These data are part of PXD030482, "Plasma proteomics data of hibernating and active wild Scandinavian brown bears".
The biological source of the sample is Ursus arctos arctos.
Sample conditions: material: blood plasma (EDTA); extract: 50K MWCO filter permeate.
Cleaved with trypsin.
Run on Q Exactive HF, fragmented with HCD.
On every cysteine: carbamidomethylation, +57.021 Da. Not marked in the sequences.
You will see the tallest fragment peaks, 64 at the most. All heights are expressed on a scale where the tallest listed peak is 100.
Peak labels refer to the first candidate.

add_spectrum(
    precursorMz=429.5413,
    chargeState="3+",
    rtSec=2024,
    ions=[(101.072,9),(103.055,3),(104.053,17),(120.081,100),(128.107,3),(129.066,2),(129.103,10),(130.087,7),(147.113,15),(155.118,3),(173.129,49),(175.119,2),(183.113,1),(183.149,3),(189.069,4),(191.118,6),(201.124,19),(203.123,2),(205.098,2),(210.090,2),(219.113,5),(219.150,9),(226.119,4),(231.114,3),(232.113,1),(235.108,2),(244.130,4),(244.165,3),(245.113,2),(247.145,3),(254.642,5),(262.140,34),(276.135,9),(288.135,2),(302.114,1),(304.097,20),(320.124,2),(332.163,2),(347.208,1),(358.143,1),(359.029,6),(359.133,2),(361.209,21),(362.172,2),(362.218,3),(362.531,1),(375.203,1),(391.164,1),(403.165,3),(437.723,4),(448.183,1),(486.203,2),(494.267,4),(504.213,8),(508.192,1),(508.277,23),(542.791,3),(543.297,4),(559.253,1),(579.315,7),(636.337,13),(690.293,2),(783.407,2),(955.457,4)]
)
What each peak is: 120.081 -> Imm-F, 173.129 -> a(2), 262.140 -> y(2), 508.277 -> y(4), 361.209 -> y(3), 304.097 -> int MGD, 201.124 -> b(2), 104.053 -> Imm-M, 147.113 -> y(1), 636.337 -> y(6), 129.103 -> y(1)-H2O, 101.072 -> int GA-CO, 219.150 -> int FV-CO, 276.135 -> int FGA, 504.213 -> b(5), 579.315 -> y(5), 130.087 -> y(1)-NH3, 191.118 -> int AF-CO, 219.113 -> int AF, 254.642 -> y(4)++, 244.130 -> y(2)-H2O, 955.457 -> y(9), 189.069 -> int MG, 247.145 -> int FV, 403.165 -> int VMGD, 332.163 -> b(3), 362.172 -> int FVD, 783.407 -> y(7), 690.293 -> b(7)-H2O, 245.113 -> y(2)-NH3, 486.203 -> b(5)-H2O, 205.098 -> int FG, 129.066 -> int GA, 320.124 -> int GDF, 391.164 -> int DFGA, 183.113 -> b(2)-H2O, 375.203 -> int GAFV
What it could be:
1. TVMGDFGAFVDK (0.99)
Elemental formula: C58H87N13O18S | Intensity explained: 87% | Order taken from the database: T1-V2, G4-D5